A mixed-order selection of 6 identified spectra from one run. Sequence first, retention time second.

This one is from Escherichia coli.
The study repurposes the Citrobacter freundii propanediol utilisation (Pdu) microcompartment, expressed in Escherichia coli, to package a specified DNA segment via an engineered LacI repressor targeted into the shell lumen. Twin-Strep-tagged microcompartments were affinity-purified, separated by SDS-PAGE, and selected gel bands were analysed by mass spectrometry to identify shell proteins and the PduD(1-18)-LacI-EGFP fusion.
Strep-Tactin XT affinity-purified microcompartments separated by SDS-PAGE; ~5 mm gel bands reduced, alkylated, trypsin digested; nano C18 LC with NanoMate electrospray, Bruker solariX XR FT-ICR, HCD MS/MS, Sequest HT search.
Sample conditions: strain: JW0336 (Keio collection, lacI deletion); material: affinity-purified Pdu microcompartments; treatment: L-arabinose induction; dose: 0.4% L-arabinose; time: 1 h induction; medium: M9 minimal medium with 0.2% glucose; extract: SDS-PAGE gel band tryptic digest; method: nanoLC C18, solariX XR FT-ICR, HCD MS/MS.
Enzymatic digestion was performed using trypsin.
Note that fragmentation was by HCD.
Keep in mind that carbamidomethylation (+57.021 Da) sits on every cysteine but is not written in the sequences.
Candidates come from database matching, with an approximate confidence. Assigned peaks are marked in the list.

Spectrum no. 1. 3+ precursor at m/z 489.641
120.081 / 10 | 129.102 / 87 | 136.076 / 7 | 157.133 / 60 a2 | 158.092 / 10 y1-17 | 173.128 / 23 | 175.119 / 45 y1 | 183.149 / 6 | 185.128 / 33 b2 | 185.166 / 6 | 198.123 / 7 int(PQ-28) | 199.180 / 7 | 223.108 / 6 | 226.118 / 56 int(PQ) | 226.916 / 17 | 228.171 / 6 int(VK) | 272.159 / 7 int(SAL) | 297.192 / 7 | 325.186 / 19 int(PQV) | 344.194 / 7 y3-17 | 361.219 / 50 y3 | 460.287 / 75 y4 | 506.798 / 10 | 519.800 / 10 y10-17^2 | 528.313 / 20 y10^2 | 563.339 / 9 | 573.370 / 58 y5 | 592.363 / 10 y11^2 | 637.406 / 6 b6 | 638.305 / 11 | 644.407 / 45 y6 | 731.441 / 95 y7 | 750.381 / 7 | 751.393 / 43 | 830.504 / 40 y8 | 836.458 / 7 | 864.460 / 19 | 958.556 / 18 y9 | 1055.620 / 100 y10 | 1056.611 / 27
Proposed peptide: LAVKPQVSALVSVR (99%)
RT: 18.2 min

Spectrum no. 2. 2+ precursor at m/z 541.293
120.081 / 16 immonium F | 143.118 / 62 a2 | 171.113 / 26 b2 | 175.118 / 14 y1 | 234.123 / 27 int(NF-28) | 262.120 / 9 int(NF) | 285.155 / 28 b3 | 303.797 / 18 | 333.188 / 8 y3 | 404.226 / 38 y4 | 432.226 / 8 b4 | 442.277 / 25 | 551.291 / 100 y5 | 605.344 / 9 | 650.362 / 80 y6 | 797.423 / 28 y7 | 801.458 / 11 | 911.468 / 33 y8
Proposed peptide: GINFVFATGR (99%)
RT: 20.6 min

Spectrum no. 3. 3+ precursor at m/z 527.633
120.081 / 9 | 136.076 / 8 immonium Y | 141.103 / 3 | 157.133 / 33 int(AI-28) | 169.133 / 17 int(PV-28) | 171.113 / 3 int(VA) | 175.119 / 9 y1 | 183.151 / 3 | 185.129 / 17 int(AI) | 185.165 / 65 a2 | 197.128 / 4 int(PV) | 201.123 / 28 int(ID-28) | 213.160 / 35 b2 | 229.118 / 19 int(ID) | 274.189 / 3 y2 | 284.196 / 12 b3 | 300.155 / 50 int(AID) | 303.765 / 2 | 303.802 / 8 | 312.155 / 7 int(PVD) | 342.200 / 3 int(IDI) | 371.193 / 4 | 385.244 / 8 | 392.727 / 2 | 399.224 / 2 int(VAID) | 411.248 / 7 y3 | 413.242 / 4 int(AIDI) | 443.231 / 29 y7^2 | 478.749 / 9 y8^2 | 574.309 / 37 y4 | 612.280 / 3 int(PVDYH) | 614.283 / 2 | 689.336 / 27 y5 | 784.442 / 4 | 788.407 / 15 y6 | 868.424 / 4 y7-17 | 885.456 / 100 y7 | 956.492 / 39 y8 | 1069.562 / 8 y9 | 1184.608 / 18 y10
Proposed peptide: LVAIDIAPVDYHVR (99%)
RT: 20.3 min

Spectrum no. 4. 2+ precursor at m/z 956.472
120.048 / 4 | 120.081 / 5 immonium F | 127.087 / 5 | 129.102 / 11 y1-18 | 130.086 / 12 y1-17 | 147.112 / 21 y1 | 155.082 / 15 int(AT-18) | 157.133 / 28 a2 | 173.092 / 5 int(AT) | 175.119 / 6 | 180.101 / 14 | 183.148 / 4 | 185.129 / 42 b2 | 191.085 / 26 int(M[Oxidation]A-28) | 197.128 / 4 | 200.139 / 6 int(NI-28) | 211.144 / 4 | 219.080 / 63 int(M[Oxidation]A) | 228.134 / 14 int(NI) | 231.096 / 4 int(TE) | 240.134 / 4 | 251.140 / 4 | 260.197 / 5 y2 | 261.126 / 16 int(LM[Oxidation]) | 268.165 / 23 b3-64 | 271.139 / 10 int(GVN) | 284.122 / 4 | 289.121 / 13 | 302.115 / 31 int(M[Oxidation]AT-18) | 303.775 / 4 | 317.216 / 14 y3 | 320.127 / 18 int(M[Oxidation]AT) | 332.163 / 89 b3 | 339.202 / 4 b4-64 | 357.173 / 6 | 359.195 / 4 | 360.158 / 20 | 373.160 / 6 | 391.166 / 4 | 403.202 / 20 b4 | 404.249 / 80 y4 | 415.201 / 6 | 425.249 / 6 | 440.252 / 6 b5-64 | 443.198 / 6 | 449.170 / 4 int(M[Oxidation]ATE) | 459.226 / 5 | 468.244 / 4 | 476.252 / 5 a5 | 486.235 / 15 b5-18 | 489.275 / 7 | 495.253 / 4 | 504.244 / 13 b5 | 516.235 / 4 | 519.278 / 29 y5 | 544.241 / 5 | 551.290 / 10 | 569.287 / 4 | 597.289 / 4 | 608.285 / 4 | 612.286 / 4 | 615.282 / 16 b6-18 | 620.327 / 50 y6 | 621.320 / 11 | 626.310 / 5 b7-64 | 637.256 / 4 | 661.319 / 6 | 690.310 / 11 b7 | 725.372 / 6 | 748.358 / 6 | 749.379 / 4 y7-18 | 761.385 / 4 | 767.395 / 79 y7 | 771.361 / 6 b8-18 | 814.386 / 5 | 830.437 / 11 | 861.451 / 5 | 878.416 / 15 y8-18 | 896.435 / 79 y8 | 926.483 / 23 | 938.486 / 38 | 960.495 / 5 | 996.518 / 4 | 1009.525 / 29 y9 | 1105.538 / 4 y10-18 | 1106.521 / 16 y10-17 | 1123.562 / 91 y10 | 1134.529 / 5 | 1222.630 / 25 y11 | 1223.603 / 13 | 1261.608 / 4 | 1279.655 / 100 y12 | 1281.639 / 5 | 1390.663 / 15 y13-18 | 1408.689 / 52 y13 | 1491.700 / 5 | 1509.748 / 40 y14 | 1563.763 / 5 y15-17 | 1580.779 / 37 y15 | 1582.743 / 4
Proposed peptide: ALM[Oxidation]ATEGVNIEFTDSGIK (99%)
RT: 20.6 min

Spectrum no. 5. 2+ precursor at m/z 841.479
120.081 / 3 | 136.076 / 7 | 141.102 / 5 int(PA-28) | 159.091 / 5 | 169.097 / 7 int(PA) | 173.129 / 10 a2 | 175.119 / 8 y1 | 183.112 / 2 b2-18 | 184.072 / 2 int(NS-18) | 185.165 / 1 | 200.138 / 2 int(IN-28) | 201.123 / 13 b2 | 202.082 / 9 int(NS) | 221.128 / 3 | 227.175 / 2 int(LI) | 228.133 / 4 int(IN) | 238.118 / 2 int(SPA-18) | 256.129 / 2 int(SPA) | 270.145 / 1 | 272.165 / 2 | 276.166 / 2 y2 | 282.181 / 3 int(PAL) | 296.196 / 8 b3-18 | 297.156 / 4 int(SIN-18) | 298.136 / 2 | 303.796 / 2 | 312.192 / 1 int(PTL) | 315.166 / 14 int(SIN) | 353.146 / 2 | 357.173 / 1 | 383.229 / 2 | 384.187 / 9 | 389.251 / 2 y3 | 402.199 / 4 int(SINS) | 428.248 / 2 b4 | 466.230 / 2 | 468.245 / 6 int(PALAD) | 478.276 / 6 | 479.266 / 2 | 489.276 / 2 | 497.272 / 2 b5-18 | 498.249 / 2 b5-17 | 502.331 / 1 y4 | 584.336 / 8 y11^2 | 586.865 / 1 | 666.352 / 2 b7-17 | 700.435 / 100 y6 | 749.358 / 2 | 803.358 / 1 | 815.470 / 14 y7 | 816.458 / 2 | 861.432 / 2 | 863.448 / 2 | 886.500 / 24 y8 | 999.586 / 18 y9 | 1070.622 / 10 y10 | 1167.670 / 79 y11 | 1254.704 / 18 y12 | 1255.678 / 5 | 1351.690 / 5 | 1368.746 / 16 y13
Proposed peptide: ISINSPALADPTLITR (99%)
RT: 21.4 min

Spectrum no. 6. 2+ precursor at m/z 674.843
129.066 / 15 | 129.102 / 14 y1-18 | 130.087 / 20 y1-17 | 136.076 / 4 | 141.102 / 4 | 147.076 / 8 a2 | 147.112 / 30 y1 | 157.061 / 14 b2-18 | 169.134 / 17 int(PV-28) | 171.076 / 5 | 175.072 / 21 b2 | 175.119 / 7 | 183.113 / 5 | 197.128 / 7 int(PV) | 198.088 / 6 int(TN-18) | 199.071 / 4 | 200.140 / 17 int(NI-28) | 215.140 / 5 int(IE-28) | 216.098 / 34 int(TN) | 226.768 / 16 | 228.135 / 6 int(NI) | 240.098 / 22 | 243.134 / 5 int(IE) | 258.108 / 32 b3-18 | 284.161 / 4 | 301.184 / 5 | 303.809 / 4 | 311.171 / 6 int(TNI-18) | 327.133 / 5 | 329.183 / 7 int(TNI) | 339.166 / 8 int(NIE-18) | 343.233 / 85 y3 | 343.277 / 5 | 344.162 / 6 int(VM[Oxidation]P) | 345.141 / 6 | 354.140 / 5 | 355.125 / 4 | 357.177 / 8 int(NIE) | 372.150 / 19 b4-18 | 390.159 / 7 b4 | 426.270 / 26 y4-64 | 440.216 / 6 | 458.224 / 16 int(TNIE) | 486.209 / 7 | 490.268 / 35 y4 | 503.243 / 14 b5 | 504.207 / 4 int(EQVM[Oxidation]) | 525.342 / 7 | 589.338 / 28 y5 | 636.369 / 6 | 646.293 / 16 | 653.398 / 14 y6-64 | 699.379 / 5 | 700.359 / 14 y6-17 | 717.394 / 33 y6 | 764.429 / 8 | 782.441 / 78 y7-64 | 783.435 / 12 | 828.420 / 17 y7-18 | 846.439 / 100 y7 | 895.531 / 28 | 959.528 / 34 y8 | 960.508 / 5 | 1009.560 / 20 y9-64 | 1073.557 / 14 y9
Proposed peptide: SSTNIEQVM[Oxidation]PVK (99%)
RT: 15.5 min